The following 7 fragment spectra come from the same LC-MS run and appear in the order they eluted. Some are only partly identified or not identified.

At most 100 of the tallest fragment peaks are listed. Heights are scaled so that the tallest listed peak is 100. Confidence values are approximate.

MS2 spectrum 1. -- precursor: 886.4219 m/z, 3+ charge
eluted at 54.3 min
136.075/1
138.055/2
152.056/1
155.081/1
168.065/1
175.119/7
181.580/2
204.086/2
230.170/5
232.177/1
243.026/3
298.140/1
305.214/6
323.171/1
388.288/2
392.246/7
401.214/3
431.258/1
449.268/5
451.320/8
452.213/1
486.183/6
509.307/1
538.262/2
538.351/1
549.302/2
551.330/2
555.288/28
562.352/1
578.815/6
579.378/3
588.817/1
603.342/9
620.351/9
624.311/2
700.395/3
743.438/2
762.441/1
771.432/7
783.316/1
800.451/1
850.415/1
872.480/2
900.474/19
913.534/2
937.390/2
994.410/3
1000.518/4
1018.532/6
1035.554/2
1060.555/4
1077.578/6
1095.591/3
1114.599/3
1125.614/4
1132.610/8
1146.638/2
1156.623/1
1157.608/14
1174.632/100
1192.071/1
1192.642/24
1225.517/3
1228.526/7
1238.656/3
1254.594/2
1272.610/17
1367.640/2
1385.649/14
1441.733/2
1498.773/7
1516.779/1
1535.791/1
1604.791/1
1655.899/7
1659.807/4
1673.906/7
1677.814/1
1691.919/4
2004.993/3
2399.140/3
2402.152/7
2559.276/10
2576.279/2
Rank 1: (tmtpro)-SGPGPAEPGSEDPPLSRS(ph)PGPER 0.95; alternatively (tmtpro)-SGPGPAEPGSEDPPLS(ph)RSPGPER 0.05
The doubt is over which residue is modified.
Taxon: Mus musculus; Order not shown by the fragments: P3-G4, P8-D12, P13-S18, P19-G20, P21-E22
Peak labels (top candidate):
1174.632 y11-H3PO4
555.288 y5
900.474 b7
1272.610 y11
1385.649 b12
603.342 b4
392.246 b1
175.119 y1
771.432 b6
1077.578 y10-H3PO4
486.183 int PGSED
305.214 tag ion
449.268 b2
1659.807 y16-H3PO4
700.395 b5
2004.993 b18-H3PO4
401.214 y3
1367.640 b12-H2O
872.480 a7
743.438 a6
624.311 y6-H3PO4
1254.594 y11-H2O
538.262 y5-NH3
551.330 int PPLSR
452.213 int PGPAE
298.140 int PAE
323.171 int PGPA
155.081 int GP
431.258 b2-H2O

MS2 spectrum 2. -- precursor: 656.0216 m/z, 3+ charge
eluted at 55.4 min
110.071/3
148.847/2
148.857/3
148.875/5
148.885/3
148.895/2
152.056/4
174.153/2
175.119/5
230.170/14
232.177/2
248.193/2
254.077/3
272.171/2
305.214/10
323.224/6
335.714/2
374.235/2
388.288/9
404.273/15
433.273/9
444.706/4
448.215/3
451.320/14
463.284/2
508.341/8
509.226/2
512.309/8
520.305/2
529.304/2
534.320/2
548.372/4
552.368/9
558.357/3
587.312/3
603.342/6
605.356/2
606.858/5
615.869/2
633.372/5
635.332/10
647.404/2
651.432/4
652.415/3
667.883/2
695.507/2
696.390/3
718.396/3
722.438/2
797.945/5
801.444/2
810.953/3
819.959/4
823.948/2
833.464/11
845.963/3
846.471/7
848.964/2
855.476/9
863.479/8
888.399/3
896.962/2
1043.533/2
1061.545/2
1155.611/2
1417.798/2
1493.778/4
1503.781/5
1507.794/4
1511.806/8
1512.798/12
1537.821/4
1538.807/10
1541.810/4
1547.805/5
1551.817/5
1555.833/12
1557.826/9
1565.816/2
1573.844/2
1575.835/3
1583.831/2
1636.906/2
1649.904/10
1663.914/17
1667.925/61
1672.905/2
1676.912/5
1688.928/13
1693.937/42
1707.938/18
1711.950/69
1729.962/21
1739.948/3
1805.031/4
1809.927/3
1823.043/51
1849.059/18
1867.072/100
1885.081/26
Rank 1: (tmtpro)-QTS(ph)IETDRVTK(tmtpro) 0.90
Taxon: Mus musculus; Order not shown by the fragments: I4-E5, T6-D7
Peak labels:
404.273 y4++
451.320 y1
305.214 tag ion
433.273 b1
552.368 y2
512.309 y6++
603.342 b3-H3PO4
633.372 y8++
651.432 y3
1061.545 b7-H3PO4
534.320 b2
667.883 y9-H3PO4++

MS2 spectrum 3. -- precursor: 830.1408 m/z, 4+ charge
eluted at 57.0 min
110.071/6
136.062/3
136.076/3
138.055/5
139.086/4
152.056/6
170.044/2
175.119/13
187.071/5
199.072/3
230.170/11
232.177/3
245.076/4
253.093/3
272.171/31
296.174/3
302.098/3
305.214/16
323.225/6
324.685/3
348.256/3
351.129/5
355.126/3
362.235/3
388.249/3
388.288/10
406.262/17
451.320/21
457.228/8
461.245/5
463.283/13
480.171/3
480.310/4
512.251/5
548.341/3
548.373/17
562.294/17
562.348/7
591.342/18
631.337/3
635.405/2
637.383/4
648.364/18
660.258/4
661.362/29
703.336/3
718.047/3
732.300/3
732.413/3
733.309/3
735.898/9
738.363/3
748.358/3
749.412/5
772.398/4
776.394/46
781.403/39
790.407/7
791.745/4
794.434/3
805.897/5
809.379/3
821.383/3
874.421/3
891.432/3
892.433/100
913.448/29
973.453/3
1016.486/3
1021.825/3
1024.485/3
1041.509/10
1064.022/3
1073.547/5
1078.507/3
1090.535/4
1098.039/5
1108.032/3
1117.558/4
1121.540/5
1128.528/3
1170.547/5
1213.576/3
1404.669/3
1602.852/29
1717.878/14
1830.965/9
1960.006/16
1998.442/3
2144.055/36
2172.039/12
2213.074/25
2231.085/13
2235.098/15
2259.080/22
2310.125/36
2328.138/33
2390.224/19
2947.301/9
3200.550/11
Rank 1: (tmtpro)-TGQGEDPSS(ph)DELDK(tmtpro)EQHDVTNATR 0.50; alternatively (tmtpro)-TGQGEDPS(ph)SDELDK(tmtpro)EQHDVTNATR 0.45
The doubt is over which residue is modified.
Taxon: Mus musculus
Peak labels (top candidate):
892.433 b6
776.394 y7
2144.055 y16-H3PO4
2328.138 y18-H3PO4
1602.852 y11
913.448 y8
661.362 y6
591.342 b3
648.364 b4
406.262 b1
562.294 y5
305.214 tag ion
1960.006 y14
1717.878 y12
175.119 y1
463.283 b2
2231.085 y17-H3PO4
1041.509 y9
1830.965 y13
457.228 y8++
562.348 int K(tmtpro)E
110.071 imm H
461.245 y4
187.071 int GE
512.251 y9-H2O++
1170.547 y10
245.076 int ED
809.379 y18+++
1024.485 y9-NH3
631.337 b4-NH3
874.421 b6-H2O
302.098 int GED
253.093 int HD

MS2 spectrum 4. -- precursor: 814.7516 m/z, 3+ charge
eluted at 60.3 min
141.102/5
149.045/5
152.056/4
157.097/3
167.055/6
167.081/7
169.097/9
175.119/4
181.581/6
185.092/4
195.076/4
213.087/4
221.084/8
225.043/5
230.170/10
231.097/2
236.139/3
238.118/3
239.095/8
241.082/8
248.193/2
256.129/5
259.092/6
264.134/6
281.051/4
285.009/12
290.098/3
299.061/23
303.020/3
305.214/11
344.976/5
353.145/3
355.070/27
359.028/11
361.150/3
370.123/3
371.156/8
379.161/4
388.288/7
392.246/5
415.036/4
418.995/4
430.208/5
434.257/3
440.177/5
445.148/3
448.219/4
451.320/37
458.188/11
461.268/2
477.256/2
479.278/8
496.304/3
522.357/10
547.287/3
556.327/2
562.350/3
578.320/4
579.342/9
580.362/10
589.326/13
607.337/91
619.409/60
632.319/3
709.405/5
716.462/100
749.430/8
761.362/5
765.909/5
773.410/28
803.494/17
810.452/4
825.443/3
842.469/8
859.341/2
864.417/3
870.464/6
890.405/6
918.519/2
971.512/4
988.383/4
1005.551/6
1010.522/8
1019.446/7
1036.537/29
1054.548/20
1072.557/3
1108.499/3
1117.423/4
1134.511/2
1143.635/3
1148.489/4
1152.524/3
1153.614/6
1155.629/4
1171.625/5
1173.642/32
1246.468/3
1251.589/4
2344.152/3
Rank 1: (tmtpro)-SSQPS(ph)PTTVPASDSPPAK(tmtpro) 0.98
Taxon: Mus musculus; Order not shown by the fragments: P4-V9, P10-A11
Peak labels:
716.462 y4
607.337 b3
619.409 y3
451.320 y1
1173.642 y9
773.410 b5-H3PO4
803.494 y5
589.326 b3-H2O
305.214 tag ion
458.188 int PASDS
522.357 y2
579.342 a3
169.097 int PA
371.156 int PASD
479.278 b2
167.081 int SP-H2O
1005.551 y7
870.464 b6-H3PO4
141.102 int PA-CO
1171.625 b9-H3PO4
392.246 b1
256.129 int PAS
1155.629 y9-H2O
971.512 b7-H3PO4
578.320 y9-H2O++
185.092 int SP
1251.589 b9-H2O
1152.524 b8-H2O
1072.557 b8-H3PO4
157.097 int SP-CO
238.118 int PAS-H2O
290.098 int SDS
461.268 b2-H2O
918.519 y6

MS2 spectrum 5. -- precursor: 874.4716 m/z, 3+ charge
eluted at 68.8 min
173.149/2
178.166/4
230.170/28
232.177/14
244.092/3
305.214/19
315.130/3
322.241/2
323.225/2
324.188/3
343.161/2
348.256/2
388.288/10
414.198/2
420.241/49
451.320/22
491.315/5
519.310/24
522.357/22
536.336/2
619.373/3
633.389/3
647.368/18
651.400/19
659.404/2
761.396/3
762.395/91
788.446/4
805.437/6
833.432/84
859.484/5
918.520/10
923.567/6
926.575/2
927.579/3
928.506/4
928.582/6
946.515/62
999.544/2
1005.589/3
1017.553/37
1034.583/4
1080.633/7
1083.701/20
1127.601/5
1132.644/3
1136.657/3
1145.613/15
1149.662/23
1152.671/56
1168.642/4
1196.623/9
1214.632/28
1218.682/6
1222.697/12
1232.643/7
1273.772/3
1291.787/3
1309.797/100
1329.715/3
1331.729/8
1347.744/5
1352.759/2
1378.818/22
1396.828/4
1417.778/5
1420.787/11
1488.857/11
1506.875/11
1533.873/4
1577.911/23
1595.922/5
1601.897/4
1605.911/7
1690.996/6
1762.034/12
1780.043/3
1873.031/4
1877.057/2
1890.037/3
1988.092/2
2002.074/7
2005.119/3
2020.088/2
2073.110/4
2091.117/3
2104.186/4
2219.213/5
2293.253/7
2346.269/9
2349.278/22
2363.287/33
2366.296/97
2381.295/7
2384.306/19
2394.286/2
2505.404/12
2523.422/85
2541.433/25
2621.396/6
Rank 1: (tmtpro)-DVQDAIAQS(ph)PEK(tmtpro)EAK(tmtpro) 0.99
Taxon: Mus musculus; Order not shown by the fragments: P10-E11
Peak labels:
1309.797 y6
762.395 b4
833.432 b5
946.515 b6
420.241 b1
1017.553 b7
1214.632 b9-H3PO4
519.310 b2
1577.911 y9-H3PO4
1378.818 y7-H3PO4
522.357 y2
451.320 y1
1083.701 y4
305.214 tag ion
651.400 y3
647.368 b3
1145.613 b8
1762.034 y11-H3PO4
1506.875 y8-H3PO4
918.520 a6
2002.074 b13-H3PO4
1690.996 y10-H3PO4
805.437 a5
2621.396 precursor
491.315 a2
859.484 int PEK(tmtpro)EA
1127.601 b8-H2O
2104.186 y14-H3PO4
1873.031 b12-H3PO4
788.446 int PEK(tmtpro)E
928.506 b6-H2O
2073.110 b14-H3PO4
633.389 y3-H2O
315.130 int QDA
619.373 a3
244.092 int QD
2005.119 y13-H3PO4
1291.787 y6-H2O
1877.057 y12-H3PO4
659.404 int PEK(tmtpro)
343.161 int VQD
414.198 int VQDA
999.544 b7-H2O

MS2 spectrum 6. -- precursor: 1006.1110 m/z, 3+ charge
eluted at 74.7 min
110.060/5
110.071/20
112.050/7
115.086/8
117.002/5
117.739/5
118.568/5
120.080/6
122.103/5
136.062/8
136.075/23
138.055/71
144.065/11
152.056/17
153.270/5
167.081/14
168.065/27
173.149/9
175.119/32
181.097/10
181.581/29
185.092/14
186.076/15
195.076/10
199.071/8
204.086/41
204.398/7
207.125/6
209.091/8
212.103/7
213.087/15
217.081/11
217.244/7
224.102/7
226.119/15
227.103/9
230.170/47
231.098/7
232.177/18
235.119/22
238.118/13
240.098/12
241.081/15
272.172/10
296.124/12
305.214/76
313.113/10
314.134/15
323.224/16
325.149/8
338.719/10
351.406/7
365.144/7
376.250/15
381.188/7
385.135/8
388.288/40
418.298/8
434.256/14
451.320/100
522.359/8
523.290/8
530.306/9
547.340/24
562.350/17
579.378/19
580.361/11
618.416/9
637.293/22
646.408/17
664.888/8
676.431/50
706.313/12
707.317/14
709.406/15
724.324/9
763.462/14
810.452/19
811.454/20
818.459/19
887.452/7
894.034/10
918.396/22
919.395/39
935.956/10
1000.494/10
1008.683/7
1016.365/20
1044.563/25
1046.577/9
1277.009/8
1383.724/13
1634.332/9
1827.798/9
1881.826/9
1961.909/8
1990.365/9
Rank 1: (tmtpro)-GC(cam)DS(ph)PDPDTSYVLT(ph)PHTEEK(tmtpro) 0.45; alternatively (tmtpro)-GC(cam)DS(ph)PDPDTSY(ph)VLTPHTEEK(tmtpro) 0.20; alternatively (tmtpro)-GC(cam)DS(ph)PDPDTS(ph)YVLTPHTEEK(tmtpro) 0.15; alternatively (tmtpro)-GC(cam)DS(ph)PDPDT(ph)SYVLTPHTEEK(tmtpro) 0.10
The doubt is over which residue is modified.
Taxon: Mus musculus
Peak labels (top candidate):
451.320 y1
305.214 tag ion
1044.563 y6
136.075 imm Y
637.293 b3
918.396 b6-H3PO4
1016.365 b6
110.071 imm H
811.454 y4 isotope
810.452 y4
562.350 y2-H2O
709.406 y3
706.313 b4-H3PO4
580.361 y2

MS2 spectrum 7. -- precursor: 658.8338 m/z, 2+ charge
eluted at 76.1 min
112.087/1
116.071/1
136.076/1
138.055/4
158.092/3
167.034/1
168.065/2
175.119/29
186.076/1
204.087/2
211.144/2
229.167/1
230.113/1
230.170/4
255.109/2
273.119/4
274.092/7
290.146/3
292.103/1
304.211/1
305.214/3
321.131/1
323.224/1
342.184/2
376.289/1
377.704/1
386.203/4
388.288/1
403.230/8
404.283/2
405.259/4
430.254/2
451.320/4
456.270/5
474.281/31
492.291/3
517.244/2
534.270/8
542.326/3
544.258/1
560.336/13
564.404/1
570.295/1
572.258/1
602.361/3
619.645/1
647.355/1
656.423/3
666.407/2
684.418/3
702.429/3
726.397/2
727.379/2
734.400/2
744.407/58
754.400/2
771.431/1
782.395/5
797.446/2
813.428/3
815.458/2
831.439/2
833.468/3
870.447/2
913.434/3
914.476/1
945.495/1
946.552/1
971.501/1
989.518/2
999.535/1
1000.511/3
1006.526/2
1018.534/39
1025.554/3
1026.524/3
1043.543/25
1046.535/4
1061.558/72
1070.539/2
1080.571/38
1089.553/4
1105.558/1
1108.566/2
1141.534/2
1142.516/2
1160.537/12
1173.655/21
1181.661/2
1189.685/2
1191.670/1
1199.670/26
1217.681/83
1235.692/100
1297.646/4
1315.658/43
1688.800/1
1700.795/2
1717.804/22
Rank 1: (tmtpro)-T(ph)SPLMLDR 0.60; alternatively (tmtpro)-TS(ph)PLMLDR 0.35
The doubt is over which residue is modified.
Taxon: Mus musculus
Peak labels (top candidate):
744.407 y6
175.119 y1
534.270 y4
403.230 y3
273.119 y2-NH3
386.203 y3-NH3
813.428 y7-H2O
290.146 y2
305.214 tag ion
158.092 y1-NH3
726.397 y6-H2O
727.379 y6-NH3
831.439 y7
517.244 y4-NH3
112.087 imm R-NH3
647.355 y5

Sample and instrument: Organism: Mus musculus. The study asks whether the phosphatases Phlpp1 and Phlpp2 regulate endochondral ossification and how their loss changes chondrocyte signaling. Chondrocytes from wild type, Phlpp1-/-, Phlpp2-/- and Phlpp1/2 double knockout mice were profiled by TMTpro-multiplexed total and phospho-proteomics, alongside transcriptomics. The digestion used trypsin. Mass spectrometer used: Orbitrap Fusion Lumos.